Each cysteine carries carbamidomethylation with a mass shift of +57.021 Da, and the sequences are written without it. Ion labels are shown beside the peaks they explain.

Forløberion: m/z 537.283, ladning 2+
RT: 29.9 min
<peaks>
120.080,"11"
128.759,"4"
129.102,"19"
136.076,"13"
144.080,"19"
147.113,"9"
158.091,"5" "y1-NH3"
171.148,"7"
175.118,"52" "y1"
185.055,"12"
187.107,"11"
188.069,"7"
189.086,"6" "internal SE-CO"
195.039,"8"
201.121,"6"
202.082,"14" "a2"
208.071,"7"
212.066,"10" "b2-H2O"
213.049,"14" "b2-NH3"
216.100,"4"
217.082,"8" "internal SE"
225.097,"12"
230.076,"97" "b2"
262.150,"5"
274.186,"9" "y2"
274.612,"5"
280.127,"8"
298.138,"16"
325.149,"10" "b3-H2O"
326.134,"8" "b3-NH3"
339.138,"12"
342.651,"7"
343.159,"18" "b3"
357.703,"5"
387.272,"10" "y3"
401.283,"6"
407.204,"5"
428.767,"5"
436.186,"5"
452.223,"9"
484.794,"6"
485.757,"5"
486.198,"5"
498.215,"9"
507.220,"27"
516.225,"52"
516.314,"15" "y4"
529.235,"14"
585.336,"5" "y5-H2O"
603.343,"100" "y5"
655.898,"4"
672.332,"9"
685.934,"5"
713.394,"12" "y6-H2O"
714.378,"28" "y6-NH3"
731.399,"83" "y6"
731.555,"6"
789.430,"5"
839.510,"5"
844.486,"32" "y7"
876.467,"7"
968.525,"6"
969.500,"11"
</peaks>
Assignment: DNLQSELVR
Chance of being right: 0.99
Chemical formula: C44H76N14O17
Theoretical neutral mass: 1072.5513 Da
Backbone bonds with an ion: 7 of 8
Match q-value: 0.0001
Protein: Dynamin-1-like protein drp-1 (drp-1, Q8WQC9)
Protein positions: 656-664
Taxon: Caenorhabditis elegans
Stretches of unproven order: D1-N2

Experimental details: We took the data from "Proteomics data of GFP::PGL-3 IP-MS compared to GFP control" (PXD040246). Sample: Caenorhabditis elegans. Sample conditions: material: embryos; treatment: heat stress (26 °C); extract: GFP-Trap immunoprecipitation. Cleavage enzyme: trypsin. Instrument: Orbitrap Exploris 480; fragmentation: HCD.